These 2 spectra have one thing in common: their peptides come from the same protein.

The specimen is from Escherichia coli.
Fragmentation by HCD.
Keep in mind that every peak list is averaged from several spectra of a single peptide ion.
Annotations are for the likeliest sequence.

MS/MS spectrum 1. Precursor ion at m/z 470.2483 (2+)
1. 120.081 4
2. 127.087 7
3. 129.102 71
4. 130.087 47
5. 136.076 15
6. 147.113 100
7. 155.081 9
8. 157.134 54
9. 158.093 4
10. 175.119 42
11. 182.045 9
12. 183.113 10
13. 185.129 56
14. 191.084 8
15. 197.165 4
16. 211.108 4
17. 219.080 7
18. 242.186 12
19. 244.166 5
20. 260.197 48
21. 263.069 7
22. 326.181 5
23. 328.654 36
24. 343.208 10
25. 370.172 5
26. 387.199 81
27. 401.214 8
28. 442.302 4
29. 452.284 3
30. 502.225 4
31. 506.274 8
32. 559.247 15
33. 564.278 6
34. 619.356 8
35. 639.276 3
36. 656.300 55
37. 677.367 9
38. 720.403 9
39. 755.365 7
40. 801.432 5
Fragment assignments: 175.12 (y1 +R); 387.20 (y3 +PD); 502.23 (y4 +D); 559.25 (y5 +G); 656.30 (y6 +P); 328.65 (y6^2); 755.37 (y7 +V); 185.13 (b2 +AI); 158.09 (y1-NH3); 370.17 (y3-NH3); 639.28 (y6-NH3); 157.13 (a2); 127.09 (int. PG-CO); 155.08 (int. PG)
First choice: AIVPGDPDR
Match confidence: 0.99

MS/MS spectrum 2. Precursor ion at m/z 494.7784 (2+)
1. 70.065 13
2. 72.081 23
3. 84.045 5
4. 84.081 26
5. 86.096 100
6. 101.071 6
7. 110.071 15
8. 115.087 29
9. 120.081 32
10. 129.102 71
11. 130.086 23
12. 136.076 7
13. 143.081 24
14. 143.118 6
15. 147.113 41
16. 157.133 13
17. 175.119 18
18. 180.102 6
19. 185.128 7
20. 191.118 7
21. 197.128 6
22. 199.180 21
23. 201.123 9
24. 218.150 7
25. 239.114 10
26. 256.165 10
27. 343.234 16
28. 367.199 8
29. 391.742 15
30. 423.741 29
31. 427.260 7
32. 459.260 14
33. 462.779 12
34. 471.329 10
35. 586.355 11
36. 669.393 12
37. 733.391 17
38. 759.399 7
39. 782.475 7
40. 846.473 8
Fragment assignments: 147.11 (y1 +K); 343.23 (y3 +PV); 471.33 (y4 +K); 586.36 (y5 +D); 733.39 (y6 +M[Oxidation]); 367.20 (y6^2); 846.47 (y7 +L); 423.74 (y7^2); 459.26 (y8^2 +A); 143.08 (b2 +AA); 256.17 (b3 +L); 129.10 (y1-H2O); 130.09 (y1-NH3); 669.39 (y6-CH4SO); 782.48 (y7-CH4SO); 391.74 (y7-CH4SO^2); 427.26 (y8-CH4SO^2); 115.09 (a2); 462.78 (p-CH4SO^2); 157.13 (int. AL-CO); 185.13 (int. AL); 197.13 (int. PV); 70.07 (imm. P); 72.08 (imm. V); 84.08 (imm. K-NH3); 86.10 (imm. L/I)
First choice: AALM[Oxidation]DKPVK
Match confidence: 0.99

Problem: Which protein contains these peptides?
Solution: Uridine phosphorylase (udp, P12758).

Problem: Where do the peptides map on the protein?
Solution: AIVPGDPDR (22-30), AALMDKPVK (35-43).

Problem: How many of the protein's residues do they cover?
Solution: Together they cover 18 out of 253 residues (7%).